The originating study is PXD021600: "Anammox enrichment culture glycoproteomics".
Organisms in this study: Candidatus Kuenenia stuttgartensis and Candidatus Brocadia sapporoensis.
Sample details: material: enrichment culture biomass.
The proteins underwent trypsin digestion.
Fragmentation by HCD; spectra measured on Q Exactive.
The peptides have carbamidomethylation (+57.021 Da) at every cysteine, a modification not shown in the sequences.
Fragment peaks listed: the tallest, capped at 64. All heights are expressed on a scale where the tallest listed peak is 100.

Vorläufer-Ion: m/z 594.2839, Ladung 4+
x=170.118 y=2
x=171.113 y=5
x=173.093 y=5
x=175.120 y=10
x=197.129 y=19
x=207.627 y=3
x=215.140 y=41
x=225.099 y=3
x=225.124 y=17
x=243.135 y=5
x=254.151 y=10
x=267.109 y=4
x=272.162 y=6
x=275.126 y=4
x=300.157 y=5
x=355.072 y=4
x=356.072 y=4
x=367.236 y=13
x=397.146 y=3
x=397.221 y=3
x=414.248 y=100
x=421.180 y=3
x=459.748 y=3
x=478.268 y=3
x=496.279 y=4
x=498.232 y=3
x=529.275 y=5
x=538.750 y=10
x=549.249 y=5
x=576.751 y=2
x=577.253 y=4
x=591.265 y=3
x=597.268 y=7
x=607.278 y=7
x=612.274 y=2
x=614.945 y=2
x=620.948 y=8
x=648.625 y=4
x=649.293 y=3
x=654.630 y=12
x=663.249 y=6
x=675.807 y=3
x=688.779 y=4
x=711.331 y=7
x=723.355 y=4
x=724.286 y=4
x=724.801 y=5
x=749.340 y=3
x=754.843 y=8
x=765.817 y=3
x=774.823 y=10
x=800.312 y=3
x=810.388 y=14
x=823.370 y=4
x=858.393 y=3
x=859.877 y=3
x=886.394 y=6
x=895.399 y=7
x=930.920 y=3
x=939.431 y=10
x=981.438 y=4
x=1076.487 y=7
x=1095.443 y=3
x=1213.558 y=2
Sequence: ELGITAGSHSAHHHESGHDPAAR (99%)
Modified residues: none; Calculated mass: 2373.0959 Da; Intensity explained: 73%; Cleavages seen: 17 of 22; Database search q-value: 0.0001; Measured neutral mass: 2373.106 Da; Order not shown by the fragments: E1-L2, G7-S8, G17-H18, P20-A22
Interpreted peaks: 414.248 is y4 | 215.140 is a2 | 225.124 is b2-H2O | 810.388 is y8 | 654.630 is y19+++ | 175.120 is y1 | 939.431 is y9 | 538.750 is y10++ | 754.843 is y14++ | 620.948 is y18+++ | 597.268 is y17+++ | 711.331 is y13++ | 1076.487 is y10 | 607.278 is y11++ | 895.399 is y17++ | 272.162 is a3 | 886.394 is y17-H2O++ | 549.249 is y15+++ | 300.157 is b3 | 243.135 is b2 | 529.275 is y5 | 171.113 is internal-LG | 173.093 is internal-TA | 496.279 is b5-H2O | 275.126 is internal-HH | 723.355 is y7 | 823.370 is y15++ | 981.438 is y19++ | 267.109 is internal-HE | 675.807 is y12++ | 930.920 is y18++ | 397.221 is y4-NH3 | 397.146 is internal-SGHD | 225.099 is internal-SH | 207.627 is y4++ | 1213.558 is y11